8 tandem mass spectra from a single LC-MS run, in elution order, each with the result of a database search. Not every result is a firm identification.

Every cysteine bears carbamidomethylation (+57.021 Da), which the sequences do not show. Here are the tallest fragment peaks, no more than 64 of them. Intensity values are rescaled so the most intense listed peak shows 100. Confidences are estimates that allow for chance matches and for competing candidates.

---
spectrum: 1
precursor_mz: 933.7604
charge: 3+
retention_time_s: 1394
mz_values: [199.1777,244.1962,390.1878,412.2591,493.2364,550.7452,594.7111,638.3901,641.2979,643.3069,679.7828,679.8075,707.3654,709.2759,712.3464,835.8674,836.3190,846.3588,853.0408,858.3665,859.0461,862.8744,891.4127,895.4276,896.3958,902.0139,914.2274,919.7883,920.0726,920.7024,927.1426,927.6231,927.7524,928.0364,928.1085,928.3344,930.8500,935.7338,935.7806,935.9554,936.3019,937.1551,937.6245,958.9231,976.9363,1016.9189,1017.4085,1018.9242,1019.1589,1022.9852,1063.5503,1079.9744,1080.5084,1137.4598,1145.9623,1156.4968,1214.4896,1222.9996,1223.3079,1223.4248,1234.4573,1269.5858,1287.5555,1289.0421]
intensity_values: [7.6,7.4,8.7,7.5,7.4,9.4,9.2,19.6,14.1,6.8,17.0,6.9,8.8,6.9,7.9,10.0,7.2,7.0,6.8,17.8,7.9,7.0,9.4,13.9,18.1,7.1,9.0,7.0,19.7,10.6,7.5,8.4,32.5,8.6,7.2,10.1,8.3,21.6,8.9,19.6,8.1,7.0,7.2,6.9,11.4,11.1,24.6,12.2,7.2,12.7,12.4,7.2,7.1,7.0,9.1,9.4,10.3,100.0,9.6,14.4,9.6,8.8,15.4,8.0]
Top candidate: not identified
Precursor neutral mass: 2798.259 Da

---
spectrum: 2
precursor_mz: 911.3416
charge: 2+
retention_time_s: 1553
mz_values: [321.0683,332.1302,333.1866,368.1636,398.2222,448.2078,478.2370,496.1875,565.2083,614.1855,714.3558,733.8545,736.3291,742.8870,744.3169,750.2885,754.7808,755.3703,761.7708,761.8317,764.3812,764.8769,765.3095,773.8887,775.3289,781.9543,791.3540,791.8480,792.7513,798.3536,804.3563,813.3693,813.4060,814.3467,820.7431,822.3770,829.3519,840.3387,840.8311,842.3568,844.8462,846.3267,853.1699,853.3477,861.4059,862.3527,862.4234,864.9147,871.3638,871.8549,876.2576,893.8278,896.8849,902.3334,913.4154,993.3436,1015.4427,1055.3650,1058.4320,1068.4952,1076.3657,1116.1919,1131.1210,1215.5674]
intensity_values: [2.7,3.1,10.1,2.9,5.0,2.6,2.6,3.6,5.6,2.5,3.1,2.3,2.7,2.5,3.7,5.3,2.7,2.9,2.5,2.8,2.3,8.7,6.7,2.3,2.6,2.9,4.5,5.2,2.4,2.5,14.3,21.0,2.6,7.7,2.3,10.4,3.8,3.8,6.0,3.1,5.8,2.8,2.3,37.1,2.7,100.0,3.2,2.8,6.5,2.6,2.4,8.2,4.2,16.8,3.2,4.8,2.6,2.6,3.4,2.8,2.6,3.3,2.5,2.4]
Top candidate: S(ph)RTAS(ph)GSSVT(ph)SLDGTR
Probability: 0.25
Next best: S(ph)RTAS(ph)GSSVTS(ph)LDGTR (0.20); SRT(ph)AS(ph)GSSVT(ph)SLDGTR (0.10); SRT(ph)AS(ph)GSSVTS(ph)LDGTR (0.05)
Same sequence; the site is what is uncertain.
Precursor neutral mass: 1820.669 Da
Labelled peaks under the best match:
333.1866	y3
398.2222	b4-H3PO4
448.2078	y4
496.1875	b4
565.2083	b5-H3PO4
829.3519	y7
862.3527	precursor-H3PO4^2+
876.2576	b8-H2O
902.3334	precursor-H2O^2+
993.3436	b9
1015.4427	y9
1076.3657	b10-H3PO4

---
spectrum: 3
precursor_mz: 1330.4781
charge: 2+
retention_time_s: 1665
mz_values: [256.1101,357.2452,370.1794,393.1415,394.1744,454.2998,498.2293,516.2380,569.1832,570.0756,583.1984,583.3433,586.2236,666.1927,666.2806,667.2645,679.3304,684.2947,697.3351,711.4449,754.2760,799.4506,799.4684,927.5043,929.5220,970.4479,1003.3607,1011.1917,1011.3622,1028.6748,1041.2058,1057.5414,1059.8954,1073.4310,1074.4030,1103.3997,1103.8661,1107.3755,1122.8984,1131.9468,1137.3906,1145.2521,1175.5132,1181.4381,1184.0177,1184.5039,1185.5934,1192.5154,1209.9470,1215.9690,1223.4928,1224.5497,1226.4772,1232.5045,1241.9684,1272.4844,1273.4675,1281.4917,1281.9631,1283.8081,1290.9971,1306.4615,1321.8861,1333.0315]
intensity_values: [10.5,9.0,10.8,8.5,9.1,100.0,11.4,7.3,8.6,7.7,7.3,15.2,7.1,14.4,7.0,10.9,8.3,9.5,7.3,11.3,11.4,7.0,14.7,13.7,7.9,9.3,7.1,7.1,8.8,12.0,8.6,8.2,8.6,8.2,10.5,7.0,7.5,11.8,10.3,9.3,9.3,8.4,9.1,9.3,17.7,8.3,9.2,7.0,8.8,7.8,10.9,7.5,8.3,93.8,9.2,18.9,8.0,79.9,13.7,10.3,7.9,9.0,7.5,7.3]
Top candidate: NS(ph)VQSGES(ph)DS(ph)DEEEESKEPPIK
Probability: 0.50
Next best: NSVQS(ph)GES(ph)DS(ph)DEEEESKEPPIK (0.30)
Same sequence; the site is what is uncertain.
Precursor neutral mass: 2658.942 Da
Labelled peaks under the best match:
357.2452	y3
454.2998	y4
498.2293	b5-H3PO4
583.3433	y5
684.2947	b7-H3PO4
711.4449	y6
927.5043	y8
1181.4381	y20-NH3^2+
1185.5934	y10
1273.4675	y21^2+
1281.4917	precursor-H3PO4^2+

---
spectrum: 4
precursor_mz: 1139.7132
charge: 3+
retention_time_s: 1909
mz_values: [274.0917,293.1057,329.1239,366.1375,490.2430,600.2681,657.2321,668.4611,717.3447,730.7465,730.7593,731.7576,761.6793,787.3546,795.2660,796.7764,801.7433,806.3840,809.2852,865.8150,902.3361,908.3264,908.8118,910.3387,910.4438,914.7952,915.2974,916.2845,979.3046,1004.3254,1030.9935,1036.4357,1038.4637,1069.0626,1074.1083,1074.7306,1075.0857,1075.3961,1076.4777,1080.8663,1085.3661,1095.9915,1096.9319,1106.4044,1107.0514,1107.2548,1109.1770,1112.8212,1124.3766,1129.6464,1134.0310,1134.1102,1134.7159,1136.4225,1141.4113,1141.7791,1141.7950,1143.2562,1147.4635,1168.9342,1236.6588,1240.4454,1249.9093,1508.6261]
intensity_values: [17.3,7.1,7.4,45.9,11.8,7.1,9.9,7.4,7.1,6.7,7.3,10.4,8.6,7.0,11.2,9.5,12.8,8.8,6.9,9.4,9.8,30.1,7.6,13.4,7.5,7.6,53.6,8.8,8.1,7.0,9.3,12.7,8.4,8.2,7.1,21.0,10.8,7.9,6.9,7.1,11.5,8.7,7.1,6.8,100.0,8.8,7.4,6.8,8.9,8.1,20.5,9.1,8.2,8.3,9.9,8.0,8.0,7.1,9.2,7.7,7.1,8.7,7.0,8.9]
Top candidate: CPAPGDTQHS(ph)EEAEPEPS(ph)QEAES(ph)GS(ph)WER
Probability: 0.30
Next best: CPAPGDT(ph)QHSEEAEPEPS(ph)QEAES(ph)GS(ph)WER (0.15)
Same sequence; the site is what is uncertain.
Precursor neutral mass: 3416.118 Da
Labelled peaks under the best match:
329.1239	b3
490.2430	y3
657.2321	y4
730.7593	b13^2+
795.2660	b14^2+
801.7433	y12^2+
865.8150	y14-H3PO4^2+
908.3264	b16^2+
914.7952	y14^2+
979.3046	y15^2+
1107.0514	precursor-H3PO4^3+
1134.0310	precursor-NH3^3+
1240.4454	y10-H3PO4

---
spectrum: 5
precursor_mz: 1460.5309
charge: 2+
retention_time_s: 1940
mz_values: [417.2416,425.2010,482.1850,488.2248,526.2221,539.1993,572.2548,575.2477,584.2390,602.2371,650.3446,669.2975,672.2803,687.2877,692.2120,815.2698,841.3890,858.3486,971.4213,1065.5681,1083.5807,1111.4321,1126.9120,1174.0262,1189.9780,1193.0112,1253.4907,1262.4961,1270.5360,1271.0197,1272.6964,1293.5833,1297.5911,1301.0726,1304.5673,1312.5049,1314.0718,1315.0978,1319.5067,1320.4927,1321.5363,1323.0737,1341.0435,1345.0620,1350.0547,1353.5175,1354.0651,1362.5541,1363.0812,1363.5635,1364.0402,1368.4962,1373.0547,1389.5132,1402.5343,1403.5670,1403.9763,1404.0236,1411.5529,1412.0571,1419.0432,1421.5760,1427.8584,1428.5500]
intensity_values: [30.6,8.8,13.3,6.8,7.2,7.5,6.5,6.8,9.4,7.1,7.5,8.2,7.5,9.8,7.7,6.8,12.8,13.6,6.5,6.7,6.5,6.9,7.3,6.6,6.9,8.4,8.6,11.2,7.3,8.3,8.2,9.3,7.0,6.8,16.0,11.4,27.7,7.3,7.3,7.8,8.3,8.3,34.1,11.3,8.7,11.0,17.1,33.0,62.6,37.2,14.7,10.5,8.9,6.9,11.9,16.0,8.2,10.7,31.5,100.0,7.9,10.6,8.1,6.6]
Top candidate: SPDEATAADQES(ph)EDDLSAS(ph)RTS(ph)LER
Probability: 0.20
Next best: SPDEATAADQES(ph)EDDLS(ph)ASRTS(ph)LER (0.20); SPDEATAADQES(ph)EDDLS(ph)AS(ph)RTSLER (0.10); SPDEATAADQESEDDLS(ph)AS(ph)RTS(ph)LER (0.10)
Same sequence; the site is what is uncertain.
Precursor neutral mass: 2919.047 Da
Labelled peaks under the best match:
417.2416	y3
482.1850	b5-H2O
584.2390	y4
672.2803	b7
841.3890	y6
858.3486	b9
1111.4321	y19-H3PO4^2+
1262.4961	y10-NH3
1319.5067	y23-H3PO4^2+
1368.4962	y23^2+
1411.5529	precursor-H3PO4^2+
1412.0571	precursor-H3PO4^2+ isotope
1428.5500	b14-H3PO4

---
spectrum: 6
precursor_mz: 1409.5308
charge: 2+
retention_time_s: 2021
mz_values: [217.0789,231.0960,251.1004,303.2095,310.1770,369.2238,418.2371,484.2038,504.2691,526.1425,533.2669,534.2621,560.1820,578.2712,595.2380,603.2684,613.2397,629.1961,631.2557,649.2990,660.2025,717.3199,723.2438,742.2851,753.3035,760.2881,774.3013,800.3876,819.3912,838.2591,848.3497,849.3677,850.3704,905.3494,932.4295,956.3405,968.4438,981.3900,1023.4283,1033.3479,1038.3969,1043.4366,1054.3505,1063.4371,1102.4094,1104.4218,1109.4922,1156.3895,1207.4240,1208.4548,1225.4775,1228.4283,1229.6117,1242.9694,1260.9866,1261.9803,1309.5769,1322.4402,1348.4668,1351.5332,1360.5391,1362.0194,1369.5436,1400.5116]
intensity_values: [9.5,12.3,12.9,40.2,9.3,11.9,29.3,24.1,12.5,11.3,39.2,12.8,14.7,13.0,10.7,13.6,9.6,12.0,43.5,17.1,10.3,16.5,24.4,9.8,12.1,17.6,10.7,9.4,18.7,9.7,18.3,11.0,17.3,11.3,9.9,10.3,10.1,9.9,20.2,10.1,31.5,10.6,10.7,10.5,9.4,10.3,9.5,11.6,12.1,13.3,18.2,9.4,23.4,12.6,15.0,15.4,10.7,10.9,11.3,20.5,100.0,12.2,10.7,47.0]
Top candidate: SIGDEEEYDTDEIDSSSMS(ph)DDDRK
Probability: 0.80
Next best: SIGDEEEYDTDEIDSSS(ph)MSDDDRK (0.05)
Same sequence; the site is what is uncertain.
Precursor neutral mass: 2817.047 Da
Labelled peaks under the best match:
217.0789	int DT
303.2095	y2
418.2371	y3
484.2038	b5-H2O
533.2669	y4
613.2397	b6-H2O
631.2557	b6
717.3199	y6-H3PO4
742.2851	b7-H2O
760.2881	b7
848.3497	y7-H3PO4
905.3494	b8-H2O
1033.3479	y8
1038.3969	b9
1207.4240	y10
1322.4402	y11
1360.5391	precursor-H3PO4^2+
1400.5116	precursor-H2O^2+

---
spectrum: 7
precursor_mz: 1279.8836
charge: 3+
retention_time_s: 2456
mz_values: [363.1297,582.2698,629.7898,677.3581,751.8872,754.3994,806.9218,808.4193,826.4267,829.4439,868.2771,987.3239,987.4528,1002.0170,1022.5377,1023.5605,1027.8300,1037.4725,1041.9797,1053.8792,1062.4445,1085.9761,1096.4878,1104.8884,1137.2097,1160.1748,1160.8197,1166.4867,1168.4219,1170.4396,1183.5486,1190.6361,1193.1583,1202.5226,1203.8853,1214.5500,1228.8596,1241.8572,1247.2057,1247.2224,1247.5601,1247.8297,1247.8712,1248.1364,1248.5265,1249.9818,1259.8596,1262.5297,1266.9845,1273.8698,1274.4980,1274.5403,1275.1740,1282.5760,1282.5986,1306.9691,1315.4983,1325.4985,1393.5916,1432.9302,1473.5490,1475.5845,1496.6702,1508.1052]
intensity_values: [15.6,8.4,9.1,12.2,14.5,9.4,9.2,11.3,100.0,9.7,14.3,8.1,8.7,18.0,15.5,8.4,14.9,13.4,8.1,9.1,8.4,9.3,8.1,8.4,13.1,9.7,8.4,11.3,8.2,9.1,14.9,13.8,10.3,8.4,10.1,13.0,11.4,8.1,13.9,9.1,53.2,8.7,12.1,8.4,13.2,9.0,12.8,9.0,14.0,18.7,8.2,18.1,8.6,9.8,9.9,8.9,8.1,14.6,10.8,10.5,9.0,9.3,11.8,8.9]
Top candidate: no peptide assigned
Precursor neutral mass: 3836.629 Da

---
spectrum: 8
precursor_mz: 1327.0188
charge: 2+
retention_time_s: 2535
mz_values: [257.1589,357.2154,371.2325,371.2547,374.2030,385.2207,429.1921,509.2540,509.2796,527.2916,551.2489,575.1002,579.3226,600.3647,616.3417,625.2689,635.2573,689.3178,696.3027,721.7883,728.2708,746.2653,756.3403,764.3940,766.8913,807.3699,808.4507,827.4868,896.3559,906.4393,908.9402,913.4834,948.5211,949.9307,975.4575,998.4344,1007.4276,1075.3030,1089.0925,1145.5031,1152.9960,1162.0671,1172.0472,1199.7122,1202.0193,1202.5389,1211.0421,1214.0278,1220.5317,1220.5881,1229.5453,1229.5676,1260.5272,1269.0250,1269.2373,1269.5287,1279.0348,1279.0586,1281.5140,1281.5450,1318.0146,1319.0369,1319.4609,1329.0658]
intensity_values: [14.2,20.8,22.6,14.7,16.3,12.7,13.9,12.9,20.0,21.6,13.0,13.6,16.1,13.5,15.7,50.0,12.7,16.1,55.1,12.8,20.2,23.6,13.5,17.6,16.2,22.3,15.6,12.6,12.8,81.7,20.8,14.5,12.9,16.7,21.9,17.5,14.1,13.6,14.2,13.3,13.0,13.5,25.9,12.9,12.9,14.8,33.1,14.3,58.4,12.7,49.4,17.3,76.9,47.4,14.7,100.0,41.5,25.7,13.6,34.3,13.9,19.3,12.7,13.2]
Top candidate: EDALDDSVSSSS(ph)VHAS(ph)PLASS(ph)PVR
Probability: 0.25
Next best: EDALDDS(ph)VSSSSVHAS(ph)PLASS(ph)PVR (0.20); EDALDDSVS(ph)SSSVHAS(ph)PLASS(ph)PVR (0.10); EDALDDSVSSS(ph)SVHAS(ph)PLASS(ph)PVR (0.05)
Same sequence; the site is what is uncertain.
Precursor neutral mass: 2652.023 Da
Labelled peaks under the best match:
257.1589	y2-NH3
371.2325	y3
429.1921	b4
527.2916	y5-H3PO4
625.2689	y5
696.3027	y6
728.2708	b7-H2O
746.2653	b7
808.4507	y8-H3PO4
906.4393	y8
975.4575	y9-H3PO4
1281.5450	y11
1318.0146	precursor-H2O^2+

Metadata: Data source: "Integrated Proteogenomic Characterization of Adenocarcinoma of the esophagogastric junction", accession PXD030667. The sample was prepared from Homo sapiens. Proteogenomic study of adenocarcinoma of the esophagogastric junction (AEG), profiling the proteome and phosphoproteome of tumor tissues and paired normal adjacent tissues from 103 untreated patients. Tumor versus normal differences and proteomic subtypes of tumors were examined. Digested with trypsin. Mass spectrometer used: autoflex.